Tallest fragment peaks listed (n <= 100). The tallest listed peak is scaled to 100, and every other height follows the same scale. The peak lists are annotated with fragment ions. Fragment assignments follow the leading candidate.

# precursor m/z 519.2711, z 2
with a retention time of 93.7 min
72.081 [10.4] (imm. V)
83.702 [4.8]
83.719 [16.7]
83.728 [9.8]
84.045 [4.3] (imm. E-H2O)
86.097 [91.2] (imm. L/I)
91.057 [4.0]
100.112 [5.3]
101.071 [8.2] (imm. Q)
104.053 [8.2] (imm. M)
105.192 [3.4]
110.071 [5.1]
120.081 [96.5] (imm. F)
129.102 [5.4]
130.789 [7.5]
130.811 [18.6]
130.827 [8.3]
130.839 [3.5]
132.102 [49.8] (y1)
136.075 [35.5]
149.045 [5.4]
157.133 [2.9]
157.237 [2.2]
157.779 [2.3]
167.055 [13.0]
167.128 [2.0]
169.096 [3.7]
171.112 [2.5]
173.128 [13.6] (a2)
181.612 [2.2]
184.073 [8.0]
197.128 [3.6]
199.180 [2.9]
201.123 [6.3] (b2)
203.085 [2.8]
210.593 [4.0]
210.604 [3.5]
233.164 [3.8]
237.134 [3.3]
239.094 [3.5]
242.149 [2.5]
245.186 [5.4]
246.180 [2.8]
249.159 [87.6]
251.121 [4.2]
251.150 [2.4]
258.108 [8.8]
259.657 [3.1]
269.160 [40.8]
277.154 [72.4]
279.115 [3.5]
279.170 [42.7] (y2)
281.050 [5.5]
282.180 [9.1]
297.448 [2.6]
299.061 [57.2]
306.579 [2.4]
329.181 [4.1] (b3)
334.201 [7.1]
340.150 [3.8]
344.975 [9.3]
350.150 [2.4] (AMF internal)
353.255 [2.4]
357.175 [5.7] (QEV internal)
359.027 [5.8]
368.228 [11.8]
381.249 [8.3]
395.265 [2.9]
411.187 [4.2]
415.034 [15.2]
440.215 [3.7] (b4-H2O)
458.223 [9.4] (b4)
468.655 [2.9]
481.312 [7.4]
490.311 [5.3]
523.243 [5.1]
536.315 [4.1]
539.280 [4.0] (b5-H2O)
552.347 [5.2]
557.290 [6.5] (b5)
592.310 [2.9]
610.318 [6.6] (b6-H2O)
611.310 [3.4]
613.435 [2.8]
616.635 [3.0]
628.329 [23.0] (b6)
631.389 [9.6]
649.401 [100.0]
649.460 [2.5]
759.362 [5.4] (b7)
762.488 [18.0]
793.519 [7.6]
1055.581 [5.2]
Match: SLQEVAMFL
How sure: confident, 99%
PTMs: none
Formula: C47H76N10O14S
Mass error: +1.3 ppm
Matched intensity: 34%
Bond coverage: 7 of 8
Source protein: Centrosome-associated protein CEP250 (CEP250, Q9BV73)
Residues the ladder does not order: S1-L2
Apparently also in the isolation window: YLLPAIVHI [z=2] - y2 269.16, b2 277.15, y3 368.23, y4 481.31, y5 552.35, y6 649.40, y7 762.49

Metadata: Derived from Homo sapiens. The sample: material: lung tumor tissue; clinical group: non-small cell lung carcinoma; extract: MHC class I immunoprecipitation (W6/32), eluted peptides. The peptides were analyzed without enzymatic digestion. The mass spectrometer was orbitrap.